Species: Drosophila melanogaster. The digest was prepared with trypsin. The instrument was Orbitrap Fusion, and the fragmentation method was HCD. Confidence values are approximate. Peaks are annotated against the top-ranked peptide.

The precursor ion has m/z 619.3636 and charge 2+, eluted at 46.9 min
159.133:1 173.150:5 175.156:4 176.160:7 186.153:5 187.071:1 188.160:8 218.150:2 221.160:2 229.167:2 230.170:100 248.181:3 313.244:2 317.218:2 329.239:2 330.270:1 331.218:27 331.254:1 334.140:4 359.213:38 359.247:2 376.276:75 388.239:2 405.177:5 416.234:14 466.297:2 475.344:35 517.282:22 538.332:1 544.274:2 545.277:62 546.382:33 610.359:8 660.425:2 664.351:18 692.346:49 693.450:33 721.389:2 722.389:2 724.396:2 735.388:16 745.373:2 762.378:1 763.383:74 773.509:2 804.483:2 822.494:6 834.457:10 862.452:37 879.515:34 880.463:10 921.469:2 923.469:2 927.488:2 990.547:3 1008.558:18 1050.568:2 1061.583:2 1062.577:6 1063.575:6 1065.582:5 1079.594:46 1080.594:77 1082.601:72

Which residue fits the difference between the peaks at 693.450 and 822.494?
They sit 129.044 apart, and that matches glutamate (E) (residue mass 129.043).

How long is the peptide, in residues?
Length: 7 residues.

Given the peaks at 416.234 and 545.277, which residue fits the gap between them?
Between the peaks lies a gap of 129.043, matching glutamate (E), for which the residue mass is 129.043.

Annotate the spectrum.
| m/z | ion |
|---|---|
| 376.276 | y1 +K(+229.16) |
| 475.344 | y2 +V |
| 546.382 | y3 +A |
| 693.450 | y4 +F |
| 822.494 | y5 +E |
| 879.515 | y6 +G |
| 359.213 | b1 +(+229.16)-E |
| 416.234 | b2 +G |
| 545.277 | b3 +E |
| 692.346 | b4 +F |
| 763.383 | b5 +A |
| 862.452 | b6 +V |
| 359.247 | y1-17 |
| 804.483 | y5-18 |
| 745.373 | b5-18 |
| 331.218 | a1 |
| 388.239 | a2 |
| 517.282 | a3 |
| 664.351 | a4 |
| 735.388 | a5 |
| 834.457 | a6 |
| 610.359 | prec-18(2+) |
| 187.071 | internal GE |
| 334.140 | internal GEF |
| 405.177 | internal GEFA |
| 230.170 | cleaved tag |

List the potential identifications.
(+229.16)-EGEFAVK(+229.16) (secure, 99%)